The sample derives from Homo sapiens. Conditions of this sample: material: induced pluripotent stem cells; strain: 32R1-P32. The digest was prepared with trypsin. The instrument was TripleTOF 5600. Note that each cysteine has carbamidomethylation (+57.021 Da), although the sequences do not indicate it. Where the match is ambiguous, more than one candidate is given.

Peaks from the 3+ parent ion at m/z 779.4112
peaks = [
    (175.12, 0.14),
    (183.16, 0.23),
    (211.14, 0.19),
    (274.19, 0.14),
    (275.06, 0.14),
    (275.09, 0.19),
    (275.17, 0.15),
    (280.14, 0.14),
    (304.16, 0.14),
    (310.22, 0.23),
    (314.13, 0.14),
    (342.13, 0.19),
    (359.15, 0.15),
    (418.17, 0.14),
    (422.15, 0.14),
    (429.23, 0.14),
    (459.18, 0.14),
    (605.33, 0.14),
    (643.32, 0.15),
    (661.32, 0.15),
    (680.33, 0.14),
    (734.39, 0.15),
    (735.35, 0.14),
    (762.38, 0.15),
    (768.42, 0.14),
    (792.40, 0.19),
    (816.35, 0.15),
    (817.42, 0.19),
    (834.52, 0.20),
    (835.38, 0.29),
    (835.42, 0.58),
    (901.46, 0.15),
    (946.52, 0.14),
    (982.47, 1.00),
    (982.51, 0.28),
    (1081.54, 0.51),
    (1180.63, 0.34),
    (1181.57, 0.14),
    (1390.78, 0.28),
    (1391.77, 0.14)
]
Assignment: NCFLNLAIPIVVFTETTEVR
Estimated probability: 90%
PTMs: only the fixed ones
Elemental formula: C106H170N26O31S
Monoisotopic mass: 2335.2246 Da
Matched intensity: 43%
Backbone bonds with an ion: 10 of 19
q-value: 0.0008
Protein: Ubiquitin-like modifier-activating enzyme 6 (UBA6, A0AVT1)
Order not fixed by the main ion series: N1-F3, L4-L6, A7-I8, P9-I10, T14-E15, T16-E18
Ion assignments: y1 175.12; y2 274.19; b3 422.15; y5 605.33; b6 762.38; y7-H2O 817.42; y7 835.42; y8 982.47; y9 1081.54; y10 1180.63; y12 1390.78